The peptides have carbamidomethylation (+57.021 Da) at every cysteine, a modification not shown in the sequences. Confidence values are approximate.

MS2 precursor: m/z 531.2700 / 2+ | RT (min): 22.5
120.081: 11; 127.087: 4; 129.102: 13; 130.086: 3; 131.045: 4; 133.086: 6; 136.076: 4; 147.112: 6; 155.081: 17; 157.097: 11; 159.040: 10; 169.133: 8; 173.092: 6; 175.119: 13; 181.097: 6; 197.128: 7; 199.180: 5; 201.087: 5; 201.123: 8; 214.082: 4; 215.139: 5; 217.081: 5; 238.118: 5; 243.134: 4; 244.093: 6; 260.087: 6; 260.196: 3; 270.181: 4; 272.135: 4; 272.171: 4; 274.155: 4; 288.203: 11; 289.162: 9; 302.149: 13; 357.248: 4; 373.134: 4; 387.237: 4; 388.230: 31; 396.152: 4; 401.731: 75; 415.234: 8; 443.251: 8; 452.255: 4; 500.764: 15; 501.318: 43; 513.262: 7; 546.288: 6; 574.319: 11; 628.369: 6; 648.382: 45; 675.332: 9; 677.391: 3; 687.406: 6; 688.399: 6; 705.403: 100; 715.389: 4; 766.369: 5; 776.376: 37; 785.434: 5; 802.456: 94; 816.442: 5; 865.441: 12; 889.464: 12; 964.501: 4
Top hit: [Carbamyl]-DTPGFIVNR - confident
Elemental formula: C46H72N14O15 | Theoretical neutral mass: 1060.5302 Da | Error: -4.4 ppm | Matched intensity: 63% | Cleavages seen: 8 of 8 | Source protein: Hydroxyacyl-coenzyme A dehydrogenase, mitochondrial (HADH, Q16836) | Organism: Homo sapiens | Precursor neutral mass: 1060.525 Da | Residues the ladder does not order: none
Matched peaks: 120.081: immonium F, 127.087: int(PG-CO), 131.045: a1+, 155.081: int(PG), 159.040: b1+, 175.119: y1+, 260.087: b2+, 272.135: y2-NH3+, 289.162: y2+, 302.149: int(PGF), 388.230: y3+, 396.152: b4-H2O+, 401.731: y7++, 415.234: int(PGFI), 443.251: y8-H2O++, 452.255: y8++, 501.318: y4+, 648.382: y5+, 705.403: y6+, 785.434: y7-NH3+, 802.456: y7+

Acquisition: The specimen is from Homo sapiens. The sample: run type: fraction series; strain: HEK293; material: cells; fraction: 03. The protease used was trypsin. The method of fragmentation was HCD.